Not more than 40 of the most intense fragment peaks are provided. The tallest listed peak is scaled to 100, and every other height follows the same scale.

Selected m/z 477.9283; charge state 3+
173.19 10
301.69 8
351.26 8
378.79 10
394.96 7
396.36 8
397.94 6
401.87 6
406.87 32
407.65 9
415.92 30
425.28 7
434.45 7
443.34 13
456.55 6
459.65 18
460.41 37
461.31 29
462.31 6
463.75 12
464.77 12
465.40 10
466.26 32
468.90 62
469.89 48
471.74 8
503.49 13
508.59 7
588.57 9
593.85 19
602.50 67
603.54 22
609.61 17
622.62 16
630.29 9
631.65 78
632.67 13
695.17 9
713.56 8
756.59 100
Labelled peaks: 301.69 (y5^2), 351.26 (y6^2), 394.96 (y7^2), 406.87 (b9-H2O^2), 415.92 (b9^2), 456.55 (b10-H2O^2), 459.65 (y8^2), 465.40 (b10^2), 503.49 (y4), 602.50 (y5), 603.54 (y5 M+1), 622.62 (y12-H2O^2), 631.65 (y12^2), 713.56 (b8-H2O)
Rank 1: GISSAVESVVENLK (secure)
Formula: C61H106N16O23
Calculated mass: 1430.7617 Da
Mass error: +1.0 ppm
Matched intensity: 39%
Cleavages seen: 6 of 13
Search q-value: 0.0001
Neutral mass: 1430.763 Da
Order taken from the database: G1-I2, S3-V6, E11-K14

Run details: Taxon: Selaginella moellendorffii. Recorded for this sample: run type: fraction series; material: green tissue; extract: native protein extract, size exclusion chromatography; fraction: SEC fraction 20. Enzymatic digestion was performed using trypsin. Acquisition was done on Orbitrap Fusion Lumos. Fragment tolerance: 0.5 m/z.